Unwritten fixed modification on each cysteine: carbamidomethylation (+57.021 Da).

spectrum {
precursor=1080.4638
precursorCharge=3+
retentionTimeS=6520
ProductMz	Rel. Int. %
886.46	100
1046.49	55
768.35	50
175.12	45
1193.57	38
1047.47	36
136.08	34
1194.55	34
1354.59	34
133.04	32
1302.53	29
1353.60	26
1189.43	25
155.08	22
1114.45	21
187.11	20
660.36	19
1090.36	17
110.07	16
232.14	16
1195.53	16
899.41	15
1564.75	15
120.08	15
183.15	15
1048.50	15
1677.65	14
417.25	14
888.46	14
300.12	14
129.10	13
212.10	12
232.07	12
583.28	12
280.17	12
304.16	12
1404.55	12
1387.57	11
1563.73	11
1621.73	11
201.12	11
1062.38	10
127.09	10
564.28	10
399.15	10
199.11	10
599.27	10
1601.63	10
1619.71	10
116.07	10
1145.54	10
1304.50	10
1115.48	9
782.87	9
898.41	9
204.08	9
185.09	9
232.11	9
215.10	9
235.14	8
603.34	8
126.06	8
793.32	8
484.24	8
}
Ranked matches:
- N[Deamidated]VSECSHDCVLTSEGPLCFCPEGSVLER	highly likely, 95%
Modified residues: deamidation on N1 | Theoretical neutral mass: 3238.3675 Da | Protein: Pro-epidermal growth factor (EGF, P01133) | Residues: 404-431 | Residues whose order the peaks leave open: N1-V2, S3-C9, T12-G15, P16-L17, P21-E22, S24-V25
Annotated peaks: 175.12 = y1; 304.16 = y2; 417.25 = y3; 603.34 = y5; 660.36 = y6; 886.46 = y8; 1046.49 = y9; 1193.57 = y10; 1353.60 = y11; 1563.73 = y13; 215.10 = b2; 1090.36 = b9; 1189.43 = b10; 1302.53 = b11; 399.15 = b7-H2O++; 1601.63 = b14-H2O; 187.11 = a2; 127.09 = internal-GP-CO; 155.08 = internal-GP; 110.07 = immonium H; 120.08 = immonium F; 133.04 = immonium C(cam); 1354.59 = y11 isotope

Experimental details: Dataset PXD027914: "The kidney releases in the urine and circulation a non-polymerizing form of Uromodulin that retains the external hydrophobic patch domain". The sample was prepared from Homo sapiens. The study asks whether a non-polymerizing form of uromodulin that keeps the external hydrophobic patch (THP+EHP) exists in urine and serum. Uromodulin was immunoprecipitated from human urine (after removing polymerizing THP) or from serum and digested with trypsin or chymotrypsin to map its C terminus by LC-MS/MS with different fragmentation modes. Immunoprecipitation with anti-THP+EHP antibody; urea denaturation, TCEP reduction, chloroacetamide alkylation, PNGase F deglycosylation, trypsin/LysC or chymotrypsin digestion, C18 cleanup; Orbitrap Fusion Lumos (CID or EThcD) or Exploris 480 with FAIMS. Recorded for this sample: material: urine; method: Orbitrap Exploris 480, FAIMS 3 compensation voltages, 180 min gradient. Proteins were cut into peptides with trypsin. Ions fragmented via HCD.